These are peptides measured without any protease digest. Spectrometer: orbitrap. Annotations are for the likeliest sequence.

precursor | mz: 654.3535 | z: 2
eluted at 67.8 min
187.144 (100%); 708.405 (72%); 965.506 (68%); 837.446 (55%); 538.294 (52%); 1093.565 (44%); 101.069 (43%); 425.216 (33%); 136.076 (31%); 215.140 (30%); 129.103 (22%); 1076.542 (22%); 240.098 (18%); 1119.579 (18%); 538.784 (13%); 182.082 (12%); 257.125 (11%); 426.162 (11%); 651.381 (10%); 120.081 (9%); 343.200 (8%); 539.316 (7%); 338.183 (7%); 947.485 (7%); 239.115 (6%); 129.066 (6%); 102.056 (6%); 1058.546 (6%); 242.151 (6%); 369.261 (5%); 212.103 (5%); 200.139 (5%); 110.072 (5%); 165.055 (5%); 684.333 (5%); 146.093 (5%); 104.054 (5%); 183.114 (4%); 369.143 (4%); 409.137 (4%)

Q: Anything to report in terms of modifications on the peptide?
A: No.

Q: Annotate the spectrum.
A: y1 +Y = 182.082; y2 +R = 338.183; y3 +S = 425.216; y4 +L = 538.294; y5 +L = 651.381; y6 +G = 708.405; y7 +E = 837.446; y8 +Q = 965.506; y9 +Q = 1093.565; b2 +TL = 215.140; b3 +Q = 343.200; y8-H2O = 947.485; y9-NH3 = 1076.542; a2 = 187.144; int. LQ = 242.151; int. QQ = 257.125; immonium E = 102.056; immonium Y = 136.076

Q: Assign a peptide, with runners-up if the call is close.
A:
1. TLQQEGLLSRY (secure, 99%)